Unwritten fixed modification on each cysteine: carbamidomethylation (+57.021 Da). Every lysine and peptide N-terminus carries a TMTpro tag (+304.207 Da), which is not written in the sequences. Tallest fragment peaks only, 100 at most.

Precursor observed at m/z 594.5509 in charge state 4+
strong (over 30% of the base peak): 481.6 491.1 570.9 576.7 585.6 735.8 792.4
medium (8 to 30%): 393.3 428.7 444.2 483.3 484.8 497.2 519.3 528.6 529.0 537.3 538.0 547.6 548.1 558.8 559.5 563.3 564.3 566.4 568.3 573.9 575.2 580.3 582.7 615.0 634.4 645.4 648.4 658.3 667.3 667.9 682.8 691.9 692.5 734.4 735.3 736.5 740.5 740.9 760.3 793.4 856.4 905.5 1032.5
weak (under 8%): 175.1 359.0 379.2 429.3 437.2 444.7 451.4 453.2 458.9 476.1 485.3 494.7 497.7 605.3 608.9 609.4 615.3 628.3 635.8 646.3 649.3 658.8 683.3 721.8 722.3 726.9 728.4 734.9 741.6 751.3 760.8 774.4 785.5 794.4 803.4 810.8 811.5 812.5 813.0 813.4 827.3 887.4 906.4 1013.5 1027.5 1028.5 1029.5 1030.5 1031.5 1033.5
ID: VEDHAHPATAHLGTASWDR
Match confidence: 99%
PTMs: only the fixed ones | Chemical formula: C97[13C]7H156N30[15N]2O32 | Precursor mass error: +0.3 ppm | Intensity explained: 36% | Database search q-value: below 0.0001 | Protein match: Cytochrome (KY5_6932, A0A291QJF7)
Fragment annotation:
175.1,y1
393.3,b4++
491.1,b11+++
497.2,b6++
529.0,b12+++
563.3,y4
576.7,y16+++
634.4,y5
648.4,b3
649.3,b3 isotope
658.3,b10-H2O++ or y18+++
667.3,b10++
691.9,y13++
735.8,b11++
760.3,y14++
774.4,y7-H2O
785.5,b4
792.4,y7
793.4,y7 isotope
856.4,b5
887.4,y8-H2O
905.5,y8
906.4,y8 isotope

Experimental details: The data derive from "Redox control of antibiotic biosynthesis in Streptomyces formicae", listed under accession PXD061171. The sample analysed here came from Streptomyces formicae. Conditions of this sample: material: whole-cell biomass; medium: SFM agar; time: 5 days growth. The digest was prepared with trypsin. Which instrument and fragmentation? Orbitrap Eclipse and CID. The fragment scans are low resolution (about ±0.5 m/z).